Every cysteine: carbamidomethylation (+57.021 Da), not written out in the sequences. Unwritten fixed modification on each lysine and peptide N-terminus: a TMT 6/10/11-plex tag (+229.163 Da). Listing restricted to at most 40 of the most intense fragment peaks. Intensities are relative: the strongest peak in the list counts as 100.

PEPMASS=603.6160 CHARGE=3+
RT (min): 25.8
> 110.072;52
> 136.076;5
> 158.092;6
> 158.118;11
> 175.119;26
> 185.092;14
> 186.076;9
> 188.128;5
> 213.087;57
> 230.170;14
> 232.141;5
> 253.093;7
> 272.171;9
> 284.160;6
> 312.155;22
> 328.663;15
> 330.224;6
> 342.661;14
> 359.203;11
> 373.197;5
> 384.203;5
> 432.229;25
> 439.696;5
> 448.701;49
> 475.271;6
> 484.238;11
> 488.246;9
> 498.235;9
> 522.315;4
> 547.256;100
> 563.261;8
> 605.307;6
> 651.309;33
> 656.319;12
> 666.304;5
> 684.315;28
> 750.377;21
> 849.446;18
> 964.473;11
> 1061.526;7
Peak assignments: 175.119 (y1 +R); 563.261 (y9++); 432.229 (b2 +SD); 547.256 (b3 +D); 684.315 (b4 +H); 342.661 (b4++); 448.701 (b6++ +PD); 498.235 (b7++ +V); 158.092 (y1-NH3); 359.203 (y3-CH4SO); 488.246 (y4-CH4SO); 651.309 (y5-CH4SO); 750.377 (y6-CH4SO); 849.446 (y7-CH4SO); 964.473 (y8-CH4SO); 1061.526 (y9-CH4SO); 666.304 (b4-H2O); 439.696 (b6-H2O++); 656.319 (a4); 185.092 (int PD-CO); 213.087 (int PD); 253.093 (int DH); 312.155 (int PDV); 110.072 (immonium H); 136.076 (immonium Y); 230.170 (tag ion)
Possible peptides: {"SDDHPDVVYETM[Oxidation]R": 0.98}
PTMs: oxidation on M12 | Formula: C73[13C]4H118N19[15N]O28S | Calculated monoisotopic mass: 1807.8250 Da | Backbone bonds with an ion: 6 of 12 | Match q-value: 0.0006 | Protein's organism: Mus musculus | Measured neutral mass: 1807.826 Da | Order taken from the database: S1-D2, P5-D6, V8-M12

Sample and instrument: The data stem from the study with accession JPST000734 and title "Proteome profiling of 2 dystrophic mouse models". Species: Mus musculus. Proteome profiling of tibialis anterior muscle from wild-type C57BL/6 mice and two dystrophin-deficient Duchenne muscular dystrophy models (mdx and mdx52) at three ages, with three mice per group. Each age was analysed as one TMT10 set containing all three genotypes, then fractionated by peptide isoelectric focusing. Conditions of this sample: strain: C57BL/6 background; material: tibialis anterior muscle; health: mixed: healthy and Duchenne muscular dystrophy models; time: 16 weeks of age; multiplexed genotypes: wild type, mdx, mdx52 (3 mice each); fraction: IEF fraction 22. Peptides were produced with trypsin as the protease. The instrument in this experiment was Q Exactive; ions were fragmented by HCD.